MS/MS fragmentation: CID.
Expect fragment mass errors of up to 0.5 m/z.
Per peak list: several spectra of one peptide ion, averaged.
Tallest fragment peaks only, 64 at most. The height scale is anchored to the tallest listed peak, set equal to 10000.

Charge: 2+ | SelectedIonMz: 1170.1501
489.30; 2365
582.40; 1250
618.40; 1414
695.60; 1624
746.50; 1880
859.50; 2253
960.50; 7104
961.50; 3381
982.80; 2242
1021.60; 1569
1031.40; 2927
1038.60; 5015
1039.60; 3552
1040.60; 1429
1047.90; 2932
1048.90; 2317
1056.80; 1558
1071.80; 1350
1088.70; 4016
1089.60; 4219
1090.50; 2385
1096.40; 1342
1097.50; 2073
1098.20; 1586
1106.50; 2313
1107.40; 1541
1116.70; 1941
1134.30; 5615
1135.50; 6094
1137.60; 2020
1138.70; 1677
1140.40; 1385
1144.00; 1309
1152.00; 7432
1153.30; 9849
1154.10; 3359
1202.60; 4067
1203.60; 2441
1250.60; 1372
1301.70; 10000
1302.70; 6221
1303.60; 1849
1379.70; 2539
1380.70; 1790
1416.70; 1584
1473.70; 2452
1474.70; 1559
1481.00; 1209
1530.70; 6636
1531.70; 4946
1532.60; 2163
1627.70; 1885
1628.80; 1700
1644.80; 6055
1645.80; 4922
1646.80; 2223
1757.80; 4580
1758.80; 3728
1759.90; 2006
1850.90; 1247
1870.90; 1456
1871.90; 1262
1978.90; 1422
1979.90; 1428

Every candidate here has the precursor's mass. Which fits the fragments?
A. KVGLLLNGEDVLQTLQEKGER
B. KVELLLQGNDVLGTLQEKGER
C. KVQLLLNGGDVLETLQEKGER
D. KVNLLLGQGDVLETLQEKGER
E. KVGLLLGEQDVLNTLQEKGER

Option: C; peptide: KVQLLLNGGDVLETLQEKGER. Matches among the b and y ions: 14 for A, 11 for B, 25 for C, 19 for D and 11 for E.

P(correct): 99%
Peaks accounted for: 489.30 (y4) | 582.40 (b5) | 618.40 (y5) | 695.60 (b6) | 746.50 (y6) | 859.50 (y7) | 960.50 (y8) | 961.50 (y8 13C) | 1021.60 (b10-NH3) | 1038.60 (b10) | 1039.60 (b10 13C) | 1056.80 (y19(2+)) | 1089.60 (y9) | 1090.50 (y9 13C) | 1137.60 (b11) | 1138.70 (b11 13C) | 1202.60 (y10) | 1203.60 (y10 13C) | 1250.60 (b12) | 1301.70 (y11) | 1302.70 (y11 13C) | 1379.70 (b13) | 1380.70 (b13 13C) | 1416.70 (y12) | 1473.70 (y13) | 1474.70 (y13 13C) | 1530.70 (y14) | 1531.70 (y14 13C) | 1627.70 (y15-NH3) | 1628.80 (y15-NH3 13C) | 1644.80 (y15) | 1645.80 (y15 13C) | 1757.80 (y16) | 1758.80 (y16 13C) | 1850.90 (b17) | 1870.90 (y17) | 1871.90 (y17 13C)